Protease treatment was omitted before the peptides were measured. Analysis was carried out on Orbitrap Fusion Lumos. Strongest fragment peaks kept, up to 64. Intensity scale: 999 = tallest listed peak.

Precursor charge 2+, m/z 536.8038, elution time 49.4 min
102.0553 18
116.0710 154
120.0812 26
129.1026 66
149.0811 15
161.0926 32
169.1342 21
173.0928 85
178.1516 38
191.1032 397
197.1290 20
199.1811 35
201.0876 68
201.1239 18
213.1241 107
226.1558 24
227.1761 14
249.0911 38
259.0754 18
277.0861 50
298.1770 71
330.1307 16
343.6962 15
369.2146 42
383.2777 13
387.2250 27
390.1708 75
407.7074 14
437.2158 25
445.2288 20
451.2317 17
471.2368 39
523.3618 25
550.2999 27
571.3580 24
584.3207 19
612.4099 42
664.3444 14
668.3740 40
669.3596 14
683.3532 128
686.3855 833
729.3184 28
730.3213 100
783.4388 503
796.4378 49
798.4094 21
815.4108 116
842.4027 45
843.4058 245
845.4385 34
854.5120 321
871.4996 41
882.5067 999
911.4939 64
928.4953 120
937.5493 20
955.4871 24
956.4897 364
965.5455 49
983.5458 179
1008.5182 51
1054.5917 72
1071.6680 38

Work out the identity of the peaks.
internal-PV-CO at 169.1342, y2-H2O at 173.0928, y2 at 191.1032, internal-PV at 197.1290, internal-LL-CO at 199.1811, internal-LS at 201.1239, internal-LL at 227.1761, internal-PVT at 298.1770, b6++ at 343.6962, y4-H2O at 369.2146, b3 at 383.2777, y4 at 387.2250, b5 at 571.3580, b6-H2O at 668.3740, b6-NH3 at 669.3596, b6 at 686.3855, b7 at 783.4388, a8 at 854.5120, b8 at 882.5067, b9-H2O at 965.5455, b9 at 983.5458

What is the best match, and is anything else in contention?
RLLSTDPVTA (confident, 99%)

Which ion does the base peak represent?
Ion b8 is the peak at m/z 882.5067: the first 8 residues (RLLSTDPV), charge 1+.

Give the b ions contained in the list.
b3, b5, b6, b7, b8 and b9.